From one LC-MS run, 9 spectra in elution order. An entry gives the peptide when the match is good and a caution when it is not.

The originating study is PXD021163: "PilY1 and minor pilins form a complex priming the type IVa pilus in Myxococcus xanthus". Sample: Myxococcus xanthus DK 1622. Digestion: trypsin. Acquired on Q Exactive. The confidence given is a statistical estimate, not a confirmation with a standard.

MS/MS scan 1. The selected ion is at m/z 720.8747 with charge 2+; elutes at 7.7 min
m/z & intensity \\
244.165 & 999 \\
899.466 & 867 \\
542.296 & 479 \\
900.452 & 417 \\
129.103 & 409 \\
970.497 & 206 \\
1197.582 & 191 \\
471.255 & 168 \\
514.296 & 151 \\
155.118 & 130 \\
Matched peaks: 129.103 -> y1-H2O, 244.165 -> y2, 471.255 -> b5, 514.296 -> a6, 542.296 -> b6, 899.466 -> y10, 970.497 -> y11, 1197.582 -> b14
Suggested sequence: KAEAAAPNSGASAAPK
Certainty: 0.60
Observed mass: 1439.735 Da

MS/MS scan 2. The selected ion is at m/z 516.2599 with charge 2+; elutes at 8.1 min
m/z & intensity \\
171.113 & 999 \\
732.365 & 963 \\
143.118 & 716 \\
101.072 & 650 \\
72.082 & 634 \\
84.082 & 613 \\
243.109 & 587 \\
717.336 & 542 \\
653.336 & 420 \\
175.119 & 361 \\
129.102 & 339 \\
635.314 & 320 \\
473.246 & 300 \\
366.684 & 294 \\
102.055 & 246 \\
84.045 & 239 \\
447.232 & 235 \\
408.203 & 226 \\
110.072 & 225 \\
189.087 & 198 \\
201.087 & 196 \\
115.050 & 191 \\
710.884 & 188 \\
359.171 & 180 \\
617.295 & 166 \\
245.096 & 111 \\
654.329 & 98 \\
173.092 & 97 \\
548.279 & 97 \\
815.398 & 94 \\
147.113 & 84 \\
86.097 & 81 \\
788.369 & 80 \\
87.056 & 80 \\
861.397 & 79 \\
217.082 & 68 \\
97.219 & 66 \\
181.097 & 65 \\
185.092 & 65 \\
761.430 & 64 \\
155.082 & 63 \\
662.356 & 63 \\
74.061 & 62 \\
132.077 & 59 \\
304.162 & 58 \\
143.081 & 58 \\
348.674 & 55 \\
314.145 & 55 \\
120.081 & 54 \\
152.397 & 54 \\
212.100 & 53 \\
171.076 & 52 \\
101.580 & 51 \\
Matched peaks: 72.082 -> V immonium, 74.061 -> T immonium, 84.045 -> E-H2O immonium, 87.056 -> internal-GG-CO, 102.055 -> E immonium, 115.050 -> internal-GG, 143.118 -> a2, 171.076 -> internal-ST-H2O, 171.113 -> b2, 173.092 -> internal-AE-CO, 175.119 -> y1, 185.092 -> internal-PS, 189.087 -> internal-ST, 201.087 -> internal-AE, 366.684 -> y8(2+), 447.232 -> y5, 548.279 -> y6, 617.295 -> y7-H2O, 635.314 -> y7, 732.365 -> y8, 861.397 -> y9
Suggested sequence: VAEPSTGGGTR
Certainty: 0.99
Modifications: none
Molecular formula: C41H70N14O17
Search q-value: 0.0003
Observed mass: 1030.505 Da
Order not shown by the fragments: V1-A2, G7-T10

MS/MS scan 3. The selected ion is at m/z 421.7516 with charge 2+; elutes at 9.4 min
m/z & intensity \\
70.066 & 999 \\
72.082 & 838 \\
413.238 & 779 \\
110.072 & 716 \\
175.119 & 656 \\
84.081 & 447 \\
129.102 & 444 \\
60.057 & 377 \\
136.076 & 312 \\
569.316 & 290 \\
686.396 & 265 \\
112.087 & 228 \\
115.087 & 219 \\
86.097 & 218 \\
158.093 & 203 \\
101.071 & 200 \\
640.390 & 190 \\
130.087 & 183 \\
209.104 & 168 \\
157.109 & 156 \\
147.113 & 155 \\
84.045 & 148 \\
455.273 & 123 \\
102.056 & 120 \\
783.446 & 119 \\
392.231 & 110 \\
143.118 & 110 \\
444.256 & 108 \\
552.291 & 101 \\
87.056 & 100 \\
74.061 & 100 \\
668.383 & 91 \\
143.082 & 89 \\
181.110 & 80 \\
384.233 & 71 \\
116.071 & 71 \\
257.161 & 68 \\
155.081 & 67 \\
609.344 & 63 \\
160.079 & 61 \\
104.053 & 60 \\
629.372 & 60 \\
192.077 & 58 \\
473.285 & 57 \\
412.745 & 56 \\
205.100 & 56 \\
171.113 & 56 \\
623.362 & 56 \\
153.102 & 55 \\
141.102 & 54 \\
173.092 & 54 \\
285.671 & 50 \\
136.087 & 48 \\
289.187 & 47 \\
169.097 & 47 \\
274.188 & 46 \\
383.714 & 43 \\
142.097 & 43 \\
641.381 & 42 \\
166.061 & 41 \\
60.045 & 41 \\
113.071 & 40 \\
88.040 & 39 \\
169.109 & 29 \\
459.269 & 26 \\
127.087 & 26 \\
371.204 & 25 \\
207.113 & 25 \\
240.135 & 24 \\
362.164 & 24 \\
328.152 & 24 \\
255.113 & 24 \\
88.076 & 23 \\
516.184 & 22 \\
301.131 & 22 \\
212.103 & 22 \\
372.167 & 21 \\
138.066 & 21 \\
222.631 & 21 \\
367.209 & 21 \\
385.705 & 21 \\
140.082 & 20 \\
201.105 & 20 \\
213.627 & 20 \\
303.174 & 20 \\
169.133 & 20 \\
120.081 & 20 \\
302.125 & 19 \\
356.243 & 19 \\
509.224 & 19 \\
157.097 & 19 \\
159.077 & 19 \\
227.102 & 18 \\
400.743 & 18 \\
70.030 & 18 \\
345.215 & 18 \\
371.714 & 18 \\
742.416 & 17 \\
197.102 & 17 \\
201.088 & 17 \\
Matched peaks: 72.082 -> V immonium, 86.097 -> L/I immonium, 87.056 -> N immonium, 112.087 -> R-NH3 immonium, 157.109 -> y1-H2O, 158.093 -> y1-NH3, 175.119 -> y1, 197.102 -> b2-NH3, 257.161 -> y2-NH3, 274.188 -> y2, 356.243 -> a4, 367.209 -> b4-NH3, 371.204 -> y3-NH3, 384.233 -> b4, 412.745 -> parent-H2O(2+), 413.238 -> parent-NH3(2+), 455.273 -> b5, 459.269 -> y4, 552.291 -> b6-NH3, 569.316 -> b6, 629.372 -> y6, 640.390 -> a7, 668.383 -> b7, 686.396 -> y7
Suggested sequence: RGGLANVR
Certainty: 0.99
Modifications: none
Molecular formula: C34H63N15O10
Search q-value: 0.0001
Observed mass: 841.489 Da
Order not shown by the fragments: G3-L4

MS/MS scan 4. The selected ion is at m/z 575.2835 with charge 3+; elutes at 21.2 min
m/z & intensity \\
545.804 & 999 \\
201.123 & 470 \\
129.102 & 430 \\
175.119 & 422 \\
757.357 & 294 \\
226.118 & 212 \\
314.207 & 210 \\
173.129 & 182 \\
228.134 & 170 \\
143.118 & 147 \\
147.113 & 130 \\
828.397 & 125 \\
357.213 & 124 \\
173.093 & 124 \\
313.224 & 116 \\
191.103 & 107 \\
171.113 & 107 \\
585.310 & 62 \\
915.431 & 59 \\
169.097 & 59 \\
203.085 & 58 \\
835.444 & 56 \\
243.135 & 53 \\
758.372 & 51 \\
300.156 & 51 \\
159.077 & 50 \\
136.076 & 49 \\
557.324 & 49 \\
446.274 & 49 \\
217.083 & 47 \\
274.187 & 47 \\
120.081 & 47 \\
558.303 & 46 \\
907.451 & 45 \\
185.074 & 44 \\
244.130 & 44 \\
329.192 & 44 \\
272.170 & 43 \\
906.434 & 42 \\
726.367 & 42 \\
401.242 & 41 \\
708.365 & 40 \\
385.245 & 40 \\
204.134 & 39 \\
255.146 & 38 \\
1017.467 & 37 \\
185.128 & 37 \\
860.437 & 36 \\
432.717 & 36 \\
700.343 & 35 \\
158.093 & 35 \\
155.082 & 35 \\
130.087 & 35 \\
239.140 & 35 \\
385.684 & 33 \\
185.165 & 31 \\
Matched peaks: 158.093 -> y1-NH3, 173.129 -> a2, 175.119 -> y1, 201.123 -> b2, 226.118 -> internal-PGA, 255.146 -> y2-NH3, 272.170 -> y2, 329.192 -> y3, 585.310 -> y6, 700.343 -> y7, 708.365 -> b8, 757.357 -> y8, 828.397 -> y9, 915.431 -> y10
Suggested sequence: ISPQGPGATSAGDANAGPR
Certainty: 0.99
Modifications: none
Molecular formula: C70H114N24O27
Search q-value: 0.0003
Observed mass: 1722.829 Da
Order not shown by the fragments: I1-S2, P3-A8, A14-A16

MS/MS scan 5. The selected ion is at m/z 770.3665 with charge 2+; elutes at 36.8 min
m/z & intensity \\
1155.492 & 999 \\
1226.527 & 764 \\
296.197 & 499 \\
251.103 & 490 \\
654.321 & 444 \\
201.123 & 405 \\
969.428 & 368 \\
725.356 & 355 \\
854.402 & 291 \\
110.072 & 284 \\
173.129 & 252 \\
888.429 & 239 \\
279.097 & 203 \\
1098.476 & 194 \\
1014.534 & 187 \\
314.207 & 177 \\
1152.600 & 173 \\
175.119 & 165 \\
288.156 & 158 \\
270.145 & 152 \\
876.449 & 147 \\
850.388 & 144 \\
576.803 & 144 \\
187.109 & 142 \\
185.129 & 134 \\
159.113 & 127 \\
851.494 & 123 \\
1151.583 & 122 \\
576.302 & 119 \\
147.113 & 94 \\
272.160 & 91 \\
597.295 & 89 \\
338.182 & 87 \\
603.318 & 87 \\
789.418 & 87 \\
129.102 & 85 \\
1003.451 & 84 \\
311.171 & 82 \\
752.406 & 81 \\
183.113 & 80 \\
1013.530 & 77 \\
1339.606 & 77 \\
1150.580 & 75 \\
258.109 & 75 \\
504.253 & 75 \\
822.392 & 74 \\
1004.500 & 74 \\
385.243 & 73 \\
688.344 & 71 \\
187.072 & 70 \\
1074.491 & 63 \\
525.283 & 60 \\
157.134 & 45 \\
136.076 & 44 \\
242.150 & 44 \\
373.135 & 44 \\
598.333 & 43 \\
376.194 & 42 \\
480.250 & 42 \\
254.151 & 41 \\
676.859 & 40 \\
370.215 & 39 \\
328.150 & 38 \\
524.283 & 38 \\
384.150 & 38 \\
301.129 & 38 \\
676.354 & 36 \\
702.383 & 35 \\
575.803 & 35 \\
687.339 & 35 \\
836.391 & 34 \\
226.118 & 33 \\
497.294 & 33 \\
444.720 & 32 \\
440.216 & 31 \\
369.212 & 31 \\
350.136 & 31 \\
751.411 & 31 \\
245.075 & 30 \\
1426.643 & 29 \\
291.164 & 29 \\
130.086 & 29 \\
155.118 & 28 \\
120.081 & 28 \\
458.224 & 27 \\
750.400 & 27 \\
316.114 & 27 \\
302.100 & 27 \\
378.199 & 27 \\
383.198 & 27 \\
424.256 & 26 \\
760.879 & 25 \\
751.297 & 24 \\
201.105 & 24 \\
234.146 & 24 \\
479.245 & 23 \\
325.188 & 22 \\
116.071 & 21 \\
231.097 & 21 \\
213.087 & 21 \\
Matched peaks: 136.076 -> Y immonium, 157.134 -> internal-IA-CO, 173.129 -> a2, 175.119 -> y1, 183.113 -> b2-H2O, 185.129 -> internal-IA, 187.072 -> internal-GE, 201.123 -> b2, 242.150 -> internal-IAG, 245.075 -> internal-ED, 254.151 -> internal-SIA-H2O, 258.109 -> internal-AGE, 272.160 -> internal-SIA, 296.197 -> b3-H2O, 302.100 -> internal-GED, 314.207 -> b3, 316.114 -> internal-DEA, 338.182 -> y2, 373.135 -> internal-AGED, 385.243 -> b4, 424.256 -> b5-H2O, 597.295 -> y5, 654.321 -> y6, 725.356 -> y7, 836.391 -> y8-H2O, 854.402 -> y8, 969.428 -> y9, 1098.476 -> y10, 1155.492 -> y11, 1226.527 -> y12, 1339.606 -> y13, 1426.643 -> y14
Suggested sequence: LSIAGEDEAGGTTYR
Certainty: 0.99
Modifications: none
Molecular formula: C64H102N18O26
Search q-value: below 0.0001
Observed mass: 1538.718 Da
Order not shown by the fragments: G11-T13

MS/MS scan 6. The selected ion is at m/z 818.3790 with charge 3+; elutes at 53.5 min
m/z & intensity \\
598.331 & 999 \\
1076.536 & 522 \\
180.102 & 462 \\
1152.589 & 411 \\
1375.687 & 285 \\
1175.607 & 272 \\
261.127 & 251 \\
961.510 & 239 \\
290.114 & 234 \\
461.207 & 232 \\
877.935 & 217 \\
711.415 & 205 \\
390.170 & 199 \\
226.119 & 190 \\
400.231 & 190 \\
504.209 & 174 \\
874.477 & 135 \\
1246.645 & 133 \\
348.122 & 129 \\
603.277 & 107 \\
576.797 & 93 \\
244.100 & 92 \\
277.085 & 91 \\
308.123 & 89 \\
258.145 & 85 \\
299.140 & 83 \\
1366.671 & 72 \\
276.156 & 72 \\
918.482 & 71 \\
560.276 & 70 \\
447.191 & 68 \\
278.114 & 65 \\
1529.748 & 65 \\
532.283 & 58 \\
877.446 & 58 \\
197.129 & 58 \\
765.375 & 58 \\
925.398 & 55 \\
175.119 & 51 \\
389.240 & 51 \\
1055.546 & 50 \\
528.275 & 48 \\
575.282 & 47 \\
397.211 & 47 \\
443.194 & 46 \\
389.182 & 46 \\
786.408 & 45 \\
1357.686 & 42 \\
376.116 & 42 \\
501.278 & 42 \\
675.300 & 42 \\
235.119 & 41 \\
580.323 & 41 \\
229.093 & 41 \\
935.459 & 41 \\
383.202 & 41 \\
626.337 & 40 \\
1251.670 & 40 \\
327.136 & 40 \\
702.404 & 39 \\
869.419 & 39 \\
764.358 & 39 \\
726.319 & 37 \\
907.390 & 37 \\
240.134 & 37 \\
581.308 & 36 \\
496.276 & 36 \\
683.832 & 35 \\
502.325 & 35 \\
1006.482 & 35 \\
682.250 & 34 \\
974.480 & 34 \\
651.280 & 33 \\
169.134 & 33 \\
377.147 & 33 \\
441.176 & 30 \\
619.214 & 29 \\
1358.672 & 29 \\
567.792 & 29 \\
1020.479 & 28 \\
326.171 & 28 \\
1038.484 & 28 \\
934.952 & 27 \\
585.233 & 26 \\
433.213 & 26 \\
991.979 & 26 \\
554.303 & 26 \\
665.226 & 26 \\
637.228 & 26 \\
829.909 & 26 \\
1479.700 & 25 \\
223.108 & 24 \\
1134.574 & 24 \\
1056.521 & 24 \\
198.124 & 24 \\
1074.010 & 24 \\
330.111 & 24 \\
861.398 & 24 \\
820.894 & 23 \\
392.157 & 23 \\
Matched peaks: 258.145 -> y2-H2O, 276.156 -> y2, 290.114 -> b3-H2O, 308.123 -> b3, 389.182 -> internal-PQY, 389.240 -> y3, 392.157 -> internal-YNN, 441.176 -> internal-YYN, 502.325 -> y4, 504.209 -> internal-PQYD, 528.275 -> y9(2+), 567.792 -> y10-H2O(2+), 576.797 -> y10(2+), 585.233 -> b5, 603.277 -> internal-PQYDV, 626.337 -> y11(2+), 682.250 -> b6-NH3, 702.404 -> y6, 765.375 -> y13(2+), 820.894 -> y14-NH3(2+), 869.419 -> y15-NH3(2+), 877.935 -> y15(2+), 918.482 -> y8, 934.952 -> y16(2+), 935.459 -> y16(2+) isotope, 991.979 -> y17(2+), 1055.546 -> y9, 1134.574 -> y10-H2O, 1152.589 -> y10, 1251.670 -> y11, 1366.671 -> y12, 1529.748 -> y13
Suggested sequence: GSYYNNPQYDVPHTDAELIEK
Certainty: 0.99
Modifications: none
Molecular formula: C109H157N27O38
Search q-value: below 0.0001
Observed mass: 2452.115 Da
Order not shown by the fragments: G1-Y3, P7-Q8, T14-D15, A16-E17, E20-K21
Likely also present: LM[Oxidation]EAVDSYIPTPQR (2+, m/z 818.41): 175.119 -> y1, 261.127 -> b2, 390.170 -> b3, 400.231 -> y3, 461.207 -> b4, 501.278 -> y4, 560.276 -> b5, 598.331 -> y5, 675.300 -> b6, 711.415 -> y6, 874.477 -> y7, 925.398 -> b8, 961.510 -> y8, 1038.484 -> b9, 1076.536 -> y9, 1175.607 -> y10, 1246.645 -> y11, 1375.687 -> y12

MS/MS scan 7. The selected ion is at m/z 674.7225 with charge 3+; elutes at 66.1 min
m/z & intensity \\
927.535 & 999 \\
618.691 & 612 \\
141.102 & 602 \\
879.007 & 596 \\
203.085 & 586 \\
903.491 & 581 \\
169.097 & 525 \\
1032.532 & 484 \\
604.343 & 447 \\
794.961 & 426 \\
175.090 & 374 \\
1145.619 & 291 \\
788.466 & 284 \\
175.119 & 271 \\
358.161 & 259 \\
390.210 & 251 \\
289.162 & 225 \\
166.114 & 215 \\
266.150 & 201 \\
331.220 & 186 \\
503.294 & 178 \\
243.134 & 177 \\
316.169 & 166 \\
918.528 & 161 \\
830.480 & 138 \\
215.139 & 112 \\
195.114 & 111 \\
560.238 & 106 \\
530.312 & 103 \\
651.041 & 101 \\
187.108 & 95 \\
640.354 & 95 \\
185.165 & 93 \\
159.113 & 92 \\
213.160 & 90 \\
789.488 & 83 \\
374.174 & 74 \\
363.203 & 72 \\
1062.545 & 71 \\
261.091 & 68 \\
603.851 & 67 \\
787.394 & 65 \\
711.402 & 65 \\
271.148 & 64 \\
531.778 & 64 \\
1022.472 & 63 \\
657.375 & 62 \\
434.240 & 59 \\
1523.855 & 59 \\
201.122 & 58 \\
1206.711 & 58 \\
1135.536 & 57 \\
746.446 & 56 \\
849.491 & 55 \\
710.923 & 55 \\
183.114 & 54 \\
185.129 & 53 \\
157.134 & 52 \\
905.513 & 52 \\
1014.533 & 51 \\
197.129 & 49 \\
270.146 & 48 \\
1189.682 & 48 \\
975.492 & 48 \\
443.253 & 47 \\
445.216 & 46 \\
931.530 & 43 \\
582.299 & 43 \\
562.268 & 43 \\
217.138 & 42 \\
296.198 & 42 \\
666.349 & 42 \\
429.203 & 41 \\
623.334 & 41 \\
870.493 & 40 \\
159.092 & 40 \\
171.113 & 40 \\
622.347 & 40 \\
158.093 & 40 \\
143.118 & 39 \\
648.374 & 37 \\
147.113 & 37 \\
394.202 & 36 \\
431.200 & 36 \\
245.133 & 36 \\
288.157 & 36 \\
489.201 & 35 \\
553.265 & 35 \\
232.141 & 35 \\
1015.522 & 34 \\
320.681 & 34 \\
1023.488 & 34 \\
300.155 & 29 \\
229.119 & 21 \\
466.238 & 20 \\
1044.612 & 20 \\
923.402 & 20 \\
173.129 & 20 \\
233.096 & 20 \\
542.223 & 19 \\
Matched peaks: 141.102 -> a2, 158.093 -> y1-NH3, 166.114 -> y2(2+), 169.097 -> b2, 175.119 -> y1, 266.150 -> b3, 270.146 -> internal-PAT, 320.681 -> y5(2+), 331.220 -> y2, 363.203 -> b4, 434.240 -> b5, 466.238 -> internal-PPDR, 503.294 -> y9-NH3(2+), 603.851 -> y11(2+), 618.691 -> y18(3+), 622.347 -> y5-H2O, 640.354 -> y5, 651.041 -> y19(3+), 710.923 -> y13(2+), 794.961 -> y15(2+), 830.480 -> y16(2+), 870.493 -> y17-NH3(2+), 879.007 -> y17(2+), 918.528 -> y18-H2O(2+), 927.535 -> y18(2+)
Suggested sequence: APPPAPATLPSVIVAPPDRR
Certainty: 0.99
Modifications: none
Molecular formula: C92H152N26O25
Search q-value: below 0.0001
Observed mass: 2021.146 Da
Order not shown by the fragments: P6-A7, T8-L9, P10-A15, P16-D18

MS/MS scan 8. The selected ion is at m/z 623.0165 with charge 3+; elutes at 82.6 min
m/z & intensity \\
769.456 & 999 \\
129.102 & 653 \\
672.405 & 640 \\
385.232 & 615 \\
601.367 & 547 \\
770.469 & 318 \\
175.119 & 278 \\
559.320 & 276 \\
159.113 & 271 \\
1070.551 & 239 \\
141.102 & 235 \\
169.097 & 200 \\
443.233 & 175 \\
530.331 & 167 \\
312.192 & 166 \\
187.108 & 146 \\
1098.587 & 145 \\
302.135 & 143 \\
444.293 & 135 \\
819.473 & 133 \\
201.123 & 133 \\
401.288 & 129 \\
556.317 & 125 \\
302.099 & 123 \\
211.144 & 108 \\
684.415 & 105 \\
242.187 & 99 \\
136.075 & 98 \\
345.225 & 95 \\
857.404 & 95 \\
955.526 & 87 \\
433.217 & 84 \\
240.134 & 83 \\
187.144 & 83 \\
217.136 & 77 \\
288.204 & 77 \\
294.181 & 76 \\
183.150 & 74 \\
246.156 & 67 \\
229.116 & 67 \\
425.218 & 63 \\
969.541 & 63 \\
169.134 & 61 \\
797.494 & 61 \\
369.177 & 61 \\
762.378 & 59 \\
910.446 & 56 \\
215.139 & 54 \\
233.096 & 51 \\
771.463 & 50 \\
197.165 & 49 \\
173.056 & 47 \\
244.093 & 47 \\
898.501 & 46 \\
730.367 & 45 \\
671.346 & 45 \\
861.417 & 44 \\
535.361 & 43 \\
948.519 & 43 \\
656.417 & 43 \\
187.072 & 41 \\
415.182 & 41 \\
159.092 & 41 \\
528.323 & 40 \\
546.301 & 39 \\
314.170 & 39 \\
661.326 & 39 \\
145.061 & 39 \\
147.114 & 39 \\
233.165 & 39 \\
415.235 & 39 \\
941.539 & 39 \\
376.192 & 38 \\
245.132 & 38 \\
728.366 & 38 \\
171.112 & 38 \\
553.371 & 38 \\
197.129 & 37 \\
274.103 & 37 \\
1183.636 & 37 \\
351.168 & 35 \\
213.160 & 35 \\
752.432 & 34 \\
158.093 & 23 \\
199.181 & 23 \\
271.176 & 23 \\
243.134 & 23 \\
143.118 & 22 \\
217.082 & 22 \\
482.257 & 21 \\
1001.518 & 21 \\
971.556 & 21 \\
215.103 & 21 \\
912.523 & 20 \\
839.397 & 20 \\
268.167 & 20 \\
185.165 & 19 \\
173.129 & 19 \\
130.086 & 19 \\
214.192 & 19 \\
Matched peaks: 141.102 -> internal-PA-CO, 145.061 -> internal-DG-CO, 158.093 -> y1-NH3, 169.097 -> internal-PA, 173.056 -> internal-DG, 175.119 -> y1, 183.150 -> internal-IP-CO, 187.072 -> internal-GE, 187.144 -> internal-LT-CO, 197.129 -> internal-LT-H2O, 211.144 -> internal-IP, 214.192 -> a2, 215.139 -> internal-LT, 217.136 -> internal-ML-CO, 233.096 -> internal-TM, 240.134 -> internal-PAA, 242.187 -> b2, 243.134 -> internal-EL, 245.132 -> internal-ML, 271.176 -> y2-NH3, 288.204 -> y2, 294.181 -> internal-PLT-H2O, 302.099 -> internal-DGE, 312.192 -> internal-PLT, 314.170 -> internal-AEL, 369.177 -> internal-EPAA, 385.232 -> y7(2+), 401.288 -> y3, 415.182 -> internal-LDGE, 443.233 -> internal-PLTM, 530.331 -> y4, 535.361 -> b5-H2O, 553.371 -> b5, 556.317 -> internal-PLTML, 601.367 -> y5, 656.417 -> a6, 671.346 -> internal-PLTMLD, 672.405 -> y6, 684.415 -> b6, 752.432 -> y7-NH3, 769.456 -> y7, 797.494 -> b7, 898.501 -> y8, 912.523 -> b8, 955.526 -> y9, 969.541 -> b9, 1070.551 -> y10, 1098.587 -> b10, 1183.636 -> y11
Suggested sequence: KIPLTMLDGEPAAELLR
Certainty: 0.99
Modifications: none
Molecular formula: C83H143N21O25S
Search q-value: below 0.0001
Observed mass: 1866.028 Da
Order not shown by the fragments: K1-I2, P3-T5

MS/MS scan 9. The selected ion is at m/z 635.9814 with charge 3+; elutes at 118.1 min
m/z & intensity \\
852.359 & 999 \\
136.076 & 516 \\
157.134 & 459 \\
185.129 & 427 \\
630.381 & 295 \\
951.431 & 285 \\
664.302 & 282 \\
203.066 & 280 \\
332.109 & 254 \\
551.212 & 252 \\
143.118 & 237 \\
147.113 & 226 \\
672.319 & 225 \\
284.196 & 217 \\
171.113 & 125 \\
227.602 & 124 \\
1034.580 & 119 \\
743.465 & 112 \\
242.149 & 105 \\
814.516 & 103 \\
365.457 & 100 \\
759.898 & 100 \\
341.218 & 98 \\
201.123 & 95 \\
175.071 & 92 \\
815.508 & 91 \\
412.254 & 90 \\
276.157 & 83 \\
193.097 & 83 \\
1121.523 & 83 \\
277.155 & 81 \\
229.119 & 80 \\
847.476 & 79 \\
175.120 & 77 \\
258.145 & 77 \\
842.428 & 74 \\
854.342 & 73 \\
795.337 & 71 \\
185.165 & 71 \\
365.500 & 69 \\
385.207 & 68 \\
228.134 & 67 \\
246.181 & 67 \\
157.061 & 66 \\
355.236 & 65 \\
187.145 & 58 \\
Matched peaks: 143.118 -> internal-VA-CO, 147.113 -> y1, 171.113 -> internal-VA, 175.071 -> a2, 201.123 -> internal-EV-CO, 203.066 -> b2, 228.134 -> internal-VAG, 229.119 -> internal-EV, 242.149 -> internal-AGL, 258.145 -> y2-H2O, 276.157 -> y2, 284.196 -> internal-GLI, 332.109 -> b3, 341.218 -> internal-VAGL, 355.236 -> internal-AGLI, 551.212 -> y4, 664.302 -> y5, 672.319 -> b7, 795.337 -> y6, 842.428 -> b9, 852.359 -> y7, 951.431 -> y8, 1121.523 -> y10
Suggested sequence: SDEVAGLIGLVGMLC[Carbamidomethyl]DEK
Certainty: 0.99
Modifications: carbamidomethylation on C15
Molecular formula: C80H136N20O29S2
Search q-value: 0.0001
Observed mass: 1904.922 Da
Order not shown by the fragments: S1-D2, V4-L7, C15-D16